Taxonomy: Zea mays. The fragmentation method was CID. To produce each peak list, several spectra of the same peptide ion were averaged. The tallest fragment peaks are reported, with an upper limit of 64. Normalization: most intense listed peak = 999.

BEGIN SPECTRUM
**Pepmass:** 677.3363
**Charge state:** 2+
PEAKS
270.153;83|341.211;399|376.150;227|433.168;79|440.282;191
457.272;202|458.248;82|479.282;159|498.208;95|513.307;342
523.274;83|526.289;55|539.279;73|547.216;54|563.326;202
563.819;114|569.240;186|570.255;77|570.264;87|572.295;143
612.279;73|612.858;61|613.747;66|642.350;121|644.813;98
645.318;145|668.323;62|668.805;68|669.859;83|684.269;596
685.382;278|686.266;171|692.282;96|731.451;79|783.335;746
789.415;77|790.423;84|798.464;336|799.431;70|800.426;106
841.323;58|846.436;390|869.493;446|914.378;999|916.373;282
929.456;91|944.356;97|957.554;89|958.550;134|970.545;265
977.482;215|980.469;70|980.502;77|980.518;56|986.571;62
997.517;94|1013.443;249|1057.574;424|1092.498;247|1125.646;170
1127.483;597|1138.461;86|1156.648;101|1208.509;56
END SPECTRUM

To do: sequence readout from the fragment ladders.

The precursor at m/z 677.3363, charge 2+, has a neutral mass of 1352.658 Da.

The y-ion series, read from the C-terminus, with a start of 19.018 (water plus a proton):
y(n) 498.208: +479.190 = a stretch that the mass alone does not identify
y(n) 569.240: +71.032 = A
y(n) 684.269: +115.029 = D
y(n) 783.335: +99.066 = V
y(n) 914.378: +131.043 = M
y(n) 1013.443: +99.065 = V
y(n) 1127.483: +114.040 = N
What is left from the last y ion to MH+: 226.18 = a mass that would fit L/I + L/I

From a start of one proton (1.007), the b ions read from the N-terminal end:
b(n) 341.211: +340.204 = a stretch that the mass alone does not identify
b(n) 440.282: +99.071 = V

Combined: [226.18 Da]NVMVDA[479.190 Da]. These steps give only the mass of each gap.

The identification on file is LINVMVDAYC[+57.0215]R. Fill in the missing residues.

226.18: LI, 226.168 by calculation
479.190: YC[+57.0215]R, 479.195 by calculation
Peptide mass: 1352.658 Da (calculated).

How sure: 0.99
Peak identities: y3 = 498.208, y4 = 569.240, y5 = 684.269, y6 = 783.335, y7 = 914.378, y8 = 1013.443, y9 = 1127.483, b3 = 341.211, b4 = 440.282, y10-NH3++ = 612.279, parent-H2O++ = 668.323